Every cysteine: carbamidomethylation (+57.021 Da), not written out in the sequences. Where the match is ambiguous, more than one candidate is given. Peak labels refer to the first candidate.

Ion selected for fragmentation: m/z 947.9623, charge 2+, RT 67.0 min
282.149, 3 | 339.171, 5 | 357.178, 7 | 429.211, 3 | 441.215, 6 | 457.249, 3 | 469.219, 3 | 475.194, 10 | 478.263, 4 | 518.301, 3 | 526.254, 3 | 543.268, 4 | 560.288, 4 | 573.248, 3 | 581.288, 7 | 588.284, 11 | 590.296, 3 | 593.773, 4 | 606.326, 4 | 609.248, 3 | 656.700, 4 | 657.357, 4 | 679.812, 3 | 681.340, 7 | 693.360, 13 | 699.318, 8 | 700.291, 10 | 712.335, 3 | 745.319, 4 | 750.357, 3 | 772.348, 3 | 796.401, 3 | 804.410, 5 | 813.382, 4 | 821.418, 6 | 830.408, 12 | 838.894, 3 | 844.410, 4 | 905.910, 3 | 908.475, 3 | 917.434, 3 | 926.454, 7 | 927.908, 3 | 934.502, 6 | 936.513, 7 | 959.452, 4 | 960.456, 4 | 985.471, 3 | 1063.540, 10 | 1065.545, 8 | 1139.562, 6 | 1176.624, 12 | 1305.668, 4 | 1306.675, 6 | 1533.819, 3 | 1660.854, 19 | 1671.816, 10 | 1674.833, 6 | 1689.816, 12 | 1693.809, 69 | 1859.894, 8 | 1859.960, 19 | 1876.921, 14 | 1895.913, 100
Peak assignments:
| m/z | ion |
|---|---|
| 478.26 | y4 |
| 606.33 | y5 +Q |
| 693.36 | y6 +S |
| 821.42 | y7 +Q |
| 934.50 | y8 +L |
| 1063.54 | y9 +E |
| 1176.62 | y10 +I |
| 1305.67 | y11 +E |
| 700.29 | b6-H2O |
| 813.38 | b7-H2O |
| 1306.68 | y11+i |
Candidate sequences:
1) TMQN(deam)LEIELQSQLSMK with an M+1 precursor (0.70)
2) TMQ(deam)NLEIELQSQLSMK with an M+1 precursor (0.15)
Protein's organism: Homo sapiens; Neutral mass: 1893.910 Da (M+1 peak)

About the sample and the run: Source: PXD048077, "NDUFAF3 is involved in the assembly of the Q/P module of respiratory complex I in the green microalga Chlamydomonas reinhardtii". Origin (species): Chlamydomonas reinhardtii. Sample conditions: material: purified mitochondria; extract: immunoprecipitation eluate. Proteins were proteolysed with trypsin. The spectra were recorded on Q Exactive.